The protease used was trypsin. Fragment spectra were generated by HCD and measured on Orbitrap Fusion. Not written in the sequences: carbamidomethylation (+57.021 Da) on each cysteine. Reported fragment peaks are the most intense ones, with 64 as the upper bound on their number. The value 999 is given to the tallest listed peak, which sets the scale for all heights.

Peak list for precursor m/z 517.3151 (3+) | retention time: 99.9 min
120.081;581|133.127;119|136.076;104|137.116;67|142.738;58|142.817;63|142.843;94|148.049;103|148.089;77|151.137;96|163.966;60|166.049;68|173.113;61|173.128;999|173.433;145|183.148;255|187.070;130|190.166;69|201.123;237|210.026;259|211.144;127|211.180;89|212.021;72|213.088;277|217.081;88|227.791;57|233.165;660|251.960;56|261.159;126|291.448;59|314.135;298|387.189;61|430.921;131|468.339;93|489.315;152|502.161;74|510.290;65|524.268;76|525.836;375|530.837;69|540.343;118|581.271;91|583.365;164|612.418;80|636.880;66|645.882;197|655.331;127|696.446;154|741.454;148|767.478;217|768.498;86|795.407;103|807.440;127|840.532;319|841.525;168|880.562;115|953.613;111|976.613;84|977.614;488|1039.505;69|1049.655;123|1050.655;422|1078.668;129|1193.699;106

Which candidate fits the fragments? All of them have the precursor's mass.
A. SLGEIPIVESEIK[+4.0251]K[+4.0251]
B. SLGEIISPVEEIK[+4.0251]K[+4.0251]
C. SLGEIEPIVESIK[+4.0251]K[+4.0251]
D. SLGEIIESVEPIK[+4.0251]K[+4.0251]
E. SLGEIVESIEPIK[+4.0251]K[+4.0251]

Candidate A. Matched b and y ions: 9 for A, 5 for B, 6 for C, 5 for D and 5 for E.

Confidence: 0.99
Explained peaks: 133.127 (y1-H2O), 151.137 (y1), 173.128 (a2), 201.123 (b2), 387.189 (b4), 525.836 (y9++), 612.418 (y5), 655.331 (internal PIVESE), 741.454 (y6), 840.532 (y7), 953.613 (y8), 1050.655 (y9)